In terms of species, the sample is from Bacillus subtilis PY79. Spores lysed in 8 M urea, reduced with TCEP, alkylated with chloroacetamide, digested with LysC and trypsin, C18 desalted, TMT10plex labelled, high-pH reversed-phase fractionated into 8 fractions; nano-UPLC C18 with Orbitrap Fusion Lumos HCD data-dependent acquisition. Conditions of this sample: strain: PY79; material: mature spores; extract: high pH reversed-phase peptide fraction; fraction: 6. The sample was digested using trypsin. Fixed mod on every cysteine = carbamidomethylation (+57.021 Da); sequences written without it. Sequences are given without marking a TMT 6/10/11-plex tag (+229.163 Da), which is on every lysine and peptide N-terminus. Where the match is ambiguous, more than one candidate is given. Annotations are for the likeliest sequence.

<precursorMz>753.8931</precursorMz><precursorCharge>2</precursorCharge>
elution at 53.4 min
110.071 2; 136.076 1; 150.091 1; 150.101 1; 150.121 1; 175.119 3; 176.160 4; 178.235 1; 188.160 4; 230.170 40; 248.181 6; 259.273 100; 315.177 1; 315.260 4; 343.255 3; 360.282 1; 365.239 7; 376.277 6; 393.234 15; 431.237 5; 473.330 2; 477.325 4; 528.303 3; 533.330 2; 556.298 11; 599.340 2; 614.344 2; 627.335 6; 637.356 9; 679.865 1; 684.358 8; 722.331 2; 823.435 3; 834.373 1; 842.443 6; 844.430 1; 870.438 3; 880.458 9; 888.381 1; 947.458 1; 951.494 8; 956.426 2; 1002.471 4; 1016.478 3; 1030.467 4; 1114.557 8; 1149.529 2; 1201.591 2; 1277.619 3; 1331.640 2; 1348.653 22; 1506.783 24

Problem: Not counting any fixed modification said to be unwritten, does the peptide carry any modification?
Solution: The answer is no.

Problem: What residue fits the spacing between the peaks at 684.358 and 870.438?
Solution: The gap equals 186.080 and corresponds to tryptophan (W), which has a residue mass of 186.079.

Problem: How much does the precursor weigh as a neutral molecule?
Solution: The neutral mass is 1505.772 Da, from (m/z − 1.00728) × 2.

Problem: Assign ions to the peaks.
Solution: 376.277 -> y1 +K, 477.325 -> y2 +T, 637.356 -> y3 +C, 823.435 -> y4 +W, 880.458 -> y5 +G, 951.494 -> y6 +A, 1114.557 -> y7 +Y, 393.234 -> b1 +Y, 556.298 -> b2 +Y, 627.335 -> b3 +A, 684.358 -> b4 +G, 870.438 -> b5 +W, 1030.467 -> b6 +C, 365.239 -> a1, 528.303 -> a2, 599.340 -> a3, 842.443 -> a5, 1002.471 -> a6, 1506.783 -> precursor, 136.076 -> Imm-Y, 230.170 -> tag ion

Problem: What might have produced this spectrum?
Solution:
1. YYAGWCTK (secure)

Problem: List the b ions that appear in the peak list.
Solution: b1, b2, b3, b4, b5 and b6.